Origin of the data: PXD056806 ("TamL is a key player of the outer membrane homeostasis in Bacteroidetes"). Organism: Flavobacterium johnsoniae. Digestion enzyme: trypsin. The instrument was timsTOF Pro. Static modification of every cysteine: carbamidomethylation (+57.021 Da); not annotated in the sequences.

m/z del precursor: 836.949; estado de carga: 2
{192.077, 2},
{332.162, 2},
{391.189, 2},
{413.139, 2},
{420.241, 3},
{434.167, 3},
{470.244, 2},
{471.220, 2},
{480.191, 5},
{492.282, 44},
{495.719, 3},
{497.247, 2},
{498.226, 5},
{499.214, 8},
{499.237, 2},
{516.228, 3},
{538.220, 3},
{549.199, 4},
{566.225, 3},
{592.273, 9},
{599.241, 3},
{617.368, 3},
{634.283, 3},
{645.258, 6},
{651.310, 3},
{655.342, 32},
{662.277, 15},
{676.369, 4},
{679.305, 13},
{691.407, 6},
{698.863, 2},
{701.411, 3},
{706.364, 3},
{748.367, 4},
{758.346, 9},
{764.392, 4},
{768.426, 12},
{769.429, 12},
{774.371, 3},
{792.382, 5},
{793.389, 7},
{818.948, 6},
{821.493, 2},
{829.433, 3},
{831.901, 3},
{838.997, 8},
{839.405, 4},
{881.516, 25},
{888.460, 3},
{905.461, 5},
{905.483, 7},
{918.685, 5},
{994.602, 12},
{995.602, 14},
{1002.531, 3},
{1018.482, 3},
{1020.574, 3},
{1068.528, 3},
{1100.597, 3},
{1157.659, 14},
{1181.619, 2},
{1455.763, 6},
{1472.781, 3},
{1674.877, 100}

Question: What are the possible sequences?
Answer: LSSNNYILIYPFTK
ID confidence: firm

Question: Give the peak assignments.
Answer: 492.282 (y4); 498.226 (b5-H2O); 499.214 (b5-NH3); 651.310 (a6); 655.342 (y5); 662.277 (b6-NH3); 679.305 (b6); 764.392 (a7); 768.426 (y6); 774.371 (b7-H2O); 792.382 (b7); 881.516 (y7); 888.460 (b8-NH3); 905.483 (b8); 994.602 (y8); 995.602 (y8 13C); 1157.659 (y9); 1181.619 (b10); 1455.763 (y12-NH3); 1472.781 (y12)

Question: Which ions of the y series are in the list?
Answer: y4, y5, y6, y7, y8, y9 and y12.

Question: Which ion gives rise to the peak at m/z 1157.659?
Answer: The ion y9 accounts for m/z 1157.659: the last 9 residues (YILIYPFTK), charge 1+.

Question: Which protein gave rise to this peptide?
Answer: Kef-type K+ transport system, membrane component KefB (SAMN05444388_11675, A0A1M5VAH9), residues 664 to 677.

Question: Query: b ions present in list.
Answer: b6, b7, b8 and b10.